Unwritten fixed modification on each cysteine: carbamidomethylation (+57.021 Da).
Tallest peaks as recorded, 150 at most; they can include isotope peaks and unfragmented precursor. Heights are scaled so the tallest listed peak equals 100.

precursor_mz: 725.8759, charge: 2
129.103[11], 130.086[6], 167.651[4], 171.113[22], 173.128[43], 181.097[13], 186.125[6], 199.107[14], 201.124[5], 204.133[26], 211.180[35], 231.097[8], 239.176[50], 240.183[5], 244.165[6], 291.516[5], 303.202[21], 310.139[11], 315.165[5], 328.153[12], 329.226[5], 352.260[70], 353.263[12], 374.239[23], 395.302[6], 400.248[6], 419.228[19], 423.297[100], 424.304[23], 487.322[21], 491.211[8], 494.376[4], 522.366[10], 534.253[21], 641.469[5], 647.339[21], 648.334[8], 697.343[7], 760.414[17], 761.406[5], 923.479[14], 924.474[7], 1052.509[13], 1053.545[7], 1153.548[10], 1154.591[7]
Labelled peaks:
| m/z | ion |
|---|---|
| 204.133 | y2 +GK |
| 419.228 | y4 +SQ |
| 534.253 | y5 +D |
| 647.339 | y6 +I |
| 760.414 | y7 +L |
| 923.479 | y8 +Y |
| 1052.509 | y9 +E |
| 201.124 | b2 +SI |
| 129.103 | y1-H2O |
| 130.086 | y1-NH3 |
| 186.125 | y2-H2O |
| 315.165 | y3-NH3 |
| 173.128 | a2 |
| 310.139 | int(PTE-H2O) |
| 328.153 | int(PTE) |
| 491.211 | int(PTEY) |
| 924.474 | y8 iso1 |
Match: SIPTEYLIDSQGK - 99%
Precursor mass error: +1.5 ppm; Matched intensity: 32%; Protein: Thioredoxin family protein (SP_1000, A0A0H2UPR5); Position in protein: 151-163; Taxon: Streptococcus pneumoniae; Precursor neutral mass: 1449.737 Da; Stretches of unproven order: S1-I2, P3-T4, S10-Q11, G12-K13

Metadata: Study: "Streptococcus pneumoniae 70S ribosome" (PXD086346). The sample was prepared from Streptococcus pneumoniae TIGR4. Conditions of this sample: strain: TIGR4; material: purified 70S ribosome; genotype: wild type; extract: in-gel trypsin digest, three gel slices. Digestion was done with trypsin. The measurements were made on Q Exactive HF.